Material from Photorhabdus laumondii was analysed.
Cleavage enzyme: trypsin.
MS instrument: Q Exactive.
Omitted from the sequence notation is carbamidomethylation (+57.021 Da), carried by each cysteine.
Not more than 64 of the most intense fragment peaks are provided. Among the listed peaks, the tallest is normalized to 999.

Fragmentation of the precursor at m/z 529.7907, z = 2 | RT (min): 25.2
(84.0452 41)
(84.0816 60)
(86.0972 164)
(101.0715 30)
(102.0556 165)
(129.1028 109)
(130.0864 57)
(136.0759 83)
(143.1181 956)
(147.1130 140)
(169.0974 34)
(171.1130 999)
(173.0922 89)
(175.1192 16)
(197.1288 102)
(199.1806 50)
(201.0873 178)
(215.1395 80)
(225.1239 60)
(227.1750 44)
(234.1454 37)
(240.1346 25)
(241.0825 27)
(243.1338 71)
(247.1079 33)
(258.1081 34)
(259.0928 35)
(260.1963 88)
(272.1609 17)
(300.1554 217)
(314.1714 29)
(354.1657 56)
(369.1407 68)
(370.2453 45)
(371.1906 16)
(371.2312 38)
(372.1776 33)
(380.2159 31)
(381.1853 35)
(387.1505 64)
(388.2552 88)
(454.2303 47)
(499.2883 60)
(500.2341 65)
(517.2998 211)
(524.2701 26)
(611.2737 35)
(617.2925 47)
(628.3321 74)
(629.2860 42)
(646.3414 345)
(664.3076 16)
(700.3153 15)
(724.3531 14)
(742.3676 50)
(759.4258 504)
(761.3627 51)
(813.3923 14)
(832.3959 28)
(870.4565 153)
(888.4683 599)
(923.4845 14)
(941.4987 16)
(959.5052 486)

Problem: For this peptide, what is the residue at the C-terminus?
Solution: The residue is lysine (K).

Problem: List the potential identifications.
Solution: VAELEEQLK (confidence 0.99)

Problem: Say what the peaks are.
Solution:
  147.11 y1
  260.20 y2
  388.26 y3
  517.30 y4
  646.34 y5
  759.43 y6
  380.22 y6^2
  888.47 y7
  959.51 y8
  171.11 b2
  300.16 b3
  129.10 y1-H2O
  130.09 y1-NH3
  370.25 y3-H2O
  371.23 y3-NH3
  499.29 y4-H2O
  628.33 y5-H2O
  870.46 y7-H2O
  941.50 y8-H2O
  524.27 b5-H2O
  143.12 a2
  272.16 a3
  173.09 int. AE-CO
  201.09 int. AE
  215.14 int. EL-CO
  225.12 int. EL-H2O
  241.08 int. EE-H2O
  243.13 int. EL
  258.11 int. EQ
  259.09 int. EE
  314.17 int. AEL
  354.17 int. ELE-H2O
  369.14 int. EEQ-H2O
  371.19 int. EQL
  372.18 int. ELE
  387.15 int. EEQ
  500.23 int. LEEQ
  84.05 imm E-H2O
  84.08 imm K-NH3
  86.10 imm L/I
  101.07 imm Q
  102.06 imm E

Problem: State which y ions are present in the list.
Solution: y1, y2, y3, y4, y5, y6, y7 and y8.

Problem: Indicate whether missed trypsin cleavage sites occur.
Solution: No, none.